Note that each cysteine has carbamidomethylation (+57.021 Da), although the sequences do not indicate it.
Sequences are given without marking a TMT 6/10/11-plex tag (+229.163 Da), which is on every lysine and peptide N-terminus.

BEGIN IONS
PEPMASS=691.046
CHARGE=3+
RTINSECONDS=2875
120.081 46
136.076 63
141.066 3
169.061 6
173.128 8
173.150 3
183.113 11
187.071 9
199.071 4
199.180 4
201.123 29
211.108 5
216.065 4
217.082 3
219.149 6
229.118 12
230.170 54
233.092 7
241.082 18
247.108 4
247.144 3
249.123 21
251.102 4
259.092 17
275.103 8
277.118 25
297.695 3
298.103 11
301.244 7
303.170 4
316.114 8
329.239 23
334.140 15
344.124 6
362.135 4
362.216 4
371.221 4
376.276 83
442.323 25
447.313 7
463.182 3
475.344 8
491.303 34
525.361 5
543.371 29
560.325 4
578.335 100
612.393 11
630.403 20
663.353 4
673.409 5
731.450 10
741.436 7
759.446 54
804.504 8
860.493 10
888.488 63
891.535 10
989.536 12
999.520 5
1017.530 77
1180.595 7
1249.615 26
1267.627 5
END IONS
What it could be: {"VLTSEEEYSLLSDK": 0.99}
Formula: C86[13C]8H153N17[15N]2O32 | Backbone bonds with an ion: 12 of 13 | Protein match: Protein Niban 1 (Niban1, Q9ESN0) | Position in protein: 125-138 | Protein's organism: Rattus norvegicus | Neutral mass: 2070.116 Da | Order not fixed by the main ion series: none
Explained peaks: {"imm Y": 136.076, "int SL-28": 173.128, "int SL-18": 183.113, "int SE-18": 199.071, "int SL": 201.123, "int SE": 217.082, "tag ion": 230.170, "int YS-18": 233.092, "int EE-18": 241.082, "int YS": 251.102, "int EE": 259.092, "a1": 301.244, "b1": 329.239, "y1": 376.276, "b2": 442.323, "y2": 491.303, "b3-18": 525.361, "b3": 543.371, "y3-18": 560.325, "y3": 578.335, "b4-18": 612.393, "b4": 630.403, "y4-18": 673.409, "a5": 731.450, "b5-18": 741.436, "b5": 759.446, "y5": 804.504, "a6": 860.493, "b6": 888.488, "y6": 891.535, "a7": 989.536, "b7-18": 999.520, "b7": 1017.530, "b8": 1180.595, "b9-18": 1249.615, "b9": 1267.627}

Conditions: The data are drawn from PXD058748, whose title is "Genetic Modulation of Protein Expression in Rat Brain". The origin of the sample is Rattus norvegicus. Sample details: material: whole brain. The enzyme used for digestion was trypsin. Note that the data were acquired on Orbitrap Fusion with HCD fragmentation.